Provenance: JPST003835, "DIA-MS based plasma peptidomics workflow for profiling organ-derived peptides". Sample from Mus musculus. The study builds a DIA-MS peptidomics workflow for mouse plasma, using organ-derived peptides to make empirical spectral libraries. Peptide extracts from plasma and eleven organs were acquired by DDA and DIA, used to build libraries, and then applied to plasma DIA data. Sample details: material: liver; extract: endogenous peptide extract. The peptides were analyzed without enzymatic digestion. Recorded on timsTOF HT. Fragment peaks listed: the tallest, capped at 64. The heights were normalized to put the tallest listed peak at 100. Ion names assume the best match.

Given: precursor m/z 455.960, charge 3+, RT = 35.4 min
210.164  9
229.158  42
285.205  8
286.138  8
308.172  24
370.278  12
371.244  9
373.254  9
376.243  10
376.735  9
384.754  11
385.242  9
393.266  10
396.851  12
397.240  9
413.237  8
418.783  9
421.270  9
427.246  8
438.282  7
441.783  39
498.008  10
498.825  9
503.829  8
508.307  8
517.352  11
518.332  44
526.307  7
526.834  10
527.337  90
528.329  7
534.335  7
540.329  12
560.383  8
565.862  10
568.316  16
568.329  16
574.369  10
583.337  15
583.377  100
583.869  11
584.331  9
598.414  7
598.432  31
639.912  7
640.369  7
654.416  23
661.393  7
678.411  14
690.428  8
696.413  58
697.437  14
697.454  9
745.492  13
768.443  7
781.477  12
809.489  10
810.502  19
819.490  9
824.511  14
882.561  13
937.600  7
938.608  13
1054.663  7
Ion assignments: 229.158 y2 | 308.172 int(GLH) | 373.254 y6(2+) | 441.783 y7(2+) | 517.352 int(FKIK) | 526.834 y9(2+) | 583.377 y10(2+) | 598.432 y5 | 639.912 y11(2+) | 745.492 y6 | 768.443 b7 | 882.561 y7
Matches: {"SLIGLHFKIKPI": "99%"}
Mods: none
Chemical formula: C67H112N16O14
Intensity explained: 31%
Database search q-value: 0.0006
Residues the ladder does not order: G4-L5, K8-K10, P11-I12